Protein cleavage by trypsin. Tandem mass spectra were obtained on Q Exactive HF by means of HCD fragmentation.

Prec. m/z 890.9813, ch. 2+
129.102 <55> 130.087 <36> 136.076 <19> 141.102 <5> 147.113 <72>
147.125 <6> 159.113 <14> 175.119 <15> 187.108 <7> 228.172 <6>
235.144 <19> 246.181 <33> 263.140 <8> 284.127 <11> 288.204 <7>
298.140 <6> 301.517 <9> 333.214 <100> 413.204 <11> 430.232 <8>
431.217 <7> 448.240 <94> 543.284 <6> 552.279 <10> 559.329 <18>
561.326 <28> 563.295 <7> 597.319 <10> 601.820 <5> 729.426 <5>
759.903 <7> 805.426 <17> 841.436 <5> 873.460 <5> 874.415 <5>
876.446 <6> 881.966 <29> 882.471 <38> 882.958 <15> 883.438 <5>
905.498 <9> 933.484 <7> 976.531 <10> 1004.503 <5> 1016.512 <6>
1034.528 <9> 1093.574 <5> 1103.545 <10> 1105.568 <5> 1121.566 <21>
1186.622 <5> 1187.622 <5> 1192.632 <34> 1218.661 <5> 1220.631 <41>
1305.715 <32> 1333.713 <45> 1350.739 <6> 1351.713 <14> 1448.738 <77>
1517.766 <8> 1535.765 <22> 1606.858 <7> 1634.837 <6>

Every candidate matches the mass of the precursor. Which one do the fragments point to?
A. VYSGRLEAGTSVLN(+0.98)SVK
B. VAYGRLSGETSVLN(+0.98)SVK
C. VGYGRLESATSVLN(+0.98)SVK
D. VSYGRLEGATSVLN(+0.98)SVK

A, which is VYSGRLEAGTSVLN(+0.98)SVK.

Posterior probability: 99%
Peak identities: 129.102 is y1-H2O, 130.087 is y1-NH3, 136.076 is immonium Y, 147.113 is y1, 159.113 is internal SV-CO, 187.108 is internal SV, 228.172 is y2-H2O, 235.144 is a2, 246.181 is y2, 263.140 is b2, 333.214 is y3, 430.232 is y4-H2O, 431.217 is y4-NH3, 448.240 is y4, 552.279 is b11-H2O 2+, 561.326 is y5, 563.295 is b5, 601.820 is b12-H2O 2+, 759.903 is y15 2+, 805.426 is b7, 841.436 is y16 2+, 881.966 is precursor-H2O 2+, 882.471 is precursor-NH3 2+, 905.498 is y9, 933.484 is b9, 976.531 is y10, 1016.512 is b10-H2O, 1034.528 is b10, 1103.545 is b11-H2O, 1105.568 is y11, 1121.566 is b11, 1192.632 is a12, 1218.661 is y12, 1220.631 is b12, 1305.715 is a13, 1333.713 is b13, 1448.738 is b14, 1517.766 is b15-H2O, 1535.765 is b15, 1634.837 is b16